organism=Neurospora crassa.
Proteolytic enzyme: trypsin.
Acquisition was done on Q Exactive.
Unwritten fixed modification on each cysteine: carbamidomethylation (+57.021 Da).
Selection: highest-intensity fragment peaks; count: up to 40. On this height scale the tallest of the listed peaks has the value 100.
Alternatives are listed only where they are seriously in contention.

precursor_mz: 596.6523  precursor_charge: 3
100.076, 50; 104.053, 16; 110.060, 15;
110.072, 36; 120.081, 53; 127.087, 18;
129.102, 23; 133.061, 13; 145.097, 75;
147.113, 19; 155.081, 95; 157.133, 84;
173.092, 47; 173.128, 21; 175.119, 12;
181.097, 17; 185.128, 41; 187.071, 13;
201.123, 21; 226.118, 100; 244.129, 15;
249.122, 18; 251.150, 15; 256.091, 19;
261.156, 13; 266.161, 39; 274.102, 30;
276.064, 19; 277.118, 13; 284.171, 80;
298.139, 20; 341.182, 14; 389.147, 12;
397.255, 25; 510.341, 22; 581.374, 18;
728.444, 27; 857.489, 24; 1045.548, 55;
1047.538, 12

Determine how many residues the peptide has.
Peptide length = 17 residues.

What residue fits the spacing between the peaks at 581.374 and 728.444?
It works out to 147.070, which fits phenylalanine (F) (residue mass 147.068).

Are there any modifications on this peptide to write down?
The answer is no.

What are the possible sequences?
ATAIADSLGMEFALIHK
Probability: 0.99
Runners-up: -

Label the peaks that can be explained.
104.053,imm(M)
110.072,imm(H)
120.081,imm(F)
129.102,y1-H2O
145.097,a2
147.113,y1
155.081,b2-H2O
157.133,internal AI-CO
173.092,b2
173.128,internal SL-CO
185.128,internal AI
187.071,internal AD
201.123,internal SL
226.118,b3-H2O
244.129,b3
249.122,internal EF-CO
251.150,internal IH
256.091,internal ADS-H2O
266.161,y2-H2O
274.102,internal ADS
277.118,internal EF
284.171,y2
397.255,y3
510.341,y4
581.374,y5
728.444,y6
857.489,y7
1045.548,y9